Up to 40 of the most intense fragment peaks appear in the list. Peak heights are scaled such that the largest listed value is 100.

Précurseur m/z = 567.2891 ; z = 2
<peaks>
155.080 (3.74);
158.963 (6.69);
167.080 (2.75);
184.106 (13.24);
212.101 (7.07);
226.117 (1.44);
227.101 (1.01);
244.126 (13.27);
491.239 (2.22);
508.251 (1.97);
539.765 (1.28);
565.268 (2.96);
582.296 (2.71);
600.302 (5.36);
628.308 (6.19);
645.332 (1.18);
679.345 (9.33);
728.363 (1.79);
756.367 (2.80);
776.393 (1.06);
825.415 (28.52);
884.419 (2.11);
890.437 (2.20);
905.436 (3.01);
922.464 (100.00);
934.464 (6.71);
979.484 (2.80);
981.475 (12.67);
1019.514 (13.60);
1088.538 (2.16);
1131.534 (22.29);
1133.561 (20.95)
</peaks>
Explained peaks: [(825.415, "y8"), (1133.561, "precursor"), (600.302, "y6"), (155.080, "b2"), (979.484, "y10"), (582.296, "y6-H2O"), (728.363, "y7")]
Proposed sequence: GPPGPQGDPGVR (possible, 45%); else GPGPPQGDPGVR (possible, 45%)
Measured neutral mass: 1132.564 Da

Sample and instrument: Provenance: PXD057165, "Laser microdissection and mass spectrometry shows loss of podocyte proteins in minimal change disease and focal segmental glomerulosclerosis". Source organism: Homo sapiens. FFPE kidney sections on PEN slides, deparaffinized; glomeruli laser-microdissected; proteins extracted by heating at 98°C in Tris/zwittergent, reduced with TCEP, alkylated with iodoacetamide, digested with trypsin/LysC; label-free LC-MS/MS on Q Exactive. Recorded for this sample: material: kidney glomeruli (laser-microdissected, FFPE biopsy); clinical group: membranous nephropathy. Digestion of the proteins employed trypsin. Recorded on Q Exactive.